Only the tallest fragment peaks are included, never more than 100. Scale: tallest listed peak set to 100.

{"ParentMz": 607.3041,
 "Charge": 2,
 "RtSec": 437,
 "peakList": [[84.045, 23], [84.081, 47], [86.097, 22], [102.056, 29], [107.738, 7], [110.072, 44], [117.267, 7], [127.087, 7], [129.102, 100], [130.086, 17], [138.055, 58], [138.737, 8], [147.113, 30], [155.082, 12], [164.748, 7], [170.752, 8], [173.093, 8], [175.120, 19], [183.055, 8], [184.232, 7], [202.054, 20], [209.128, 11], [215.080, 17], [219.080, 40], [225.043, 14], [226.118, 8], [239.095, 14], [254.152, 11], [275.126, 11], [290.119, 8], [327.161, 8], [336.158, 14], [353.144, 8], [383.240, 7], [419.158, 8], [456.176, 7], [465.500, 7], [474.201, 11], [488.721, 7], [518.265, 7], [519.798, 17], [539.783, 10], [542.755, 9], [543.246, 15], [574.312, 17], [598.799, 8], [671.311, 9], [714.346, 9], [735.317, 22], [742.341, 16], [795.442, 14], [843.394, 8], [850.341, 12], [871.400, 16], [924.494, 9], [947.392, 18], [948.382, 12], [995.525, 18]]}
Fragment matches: 129.102 -> y1-H2O+, 84.081 -> imm K-NH3, 110.072 -> imm H, 219.080 -> b2+, 147.113 -> y1+, 102.056 -> imm E, 84.045 -> imm E-H2O, 995.525 -> y9+, 130.086 -> y1-NH3+, 795.442 -> y7+, 155.082 -> b2-CH4SO+, 924.494 -> y8+, 419.158 -> b4+, 226.118 -> b3-CH4SO+, 598.799 -> parent-NH3++, 290.119 -> b3+, 383.240 -> y3+
Call: AM(ox)AEAVQNHVK (firm)
Modified residues: oxidation on M2; Chemical formula: C50H84N16O17S; Backbone bonds with an ion: 5 of 10; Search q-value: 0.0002; Protein's organism: Rattus norvegicus; Measured neutral mass: 1212.594 Da
Further peaks fit a co-eluting peptide: QREEQAEPDGTEDADK [z=3] - 671.311 -> b5+, 735.317 -> y7+, 850.341 -> y8+, 947.392 -> y9+

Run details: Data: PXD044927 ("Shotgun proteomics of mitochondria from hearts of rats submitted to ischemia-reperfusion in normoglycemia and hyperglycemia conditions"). The biological source of the sample is Rattus norvegicus. Experimental condition: material: cardiac mitochondria; treatment: ex vivo ischemia-reperfusion; medium: hyperglycemic Krebs-Henseleit buffer. Digestion of the proteins employed trypsin. Note that the instrument was Q Exactive HF.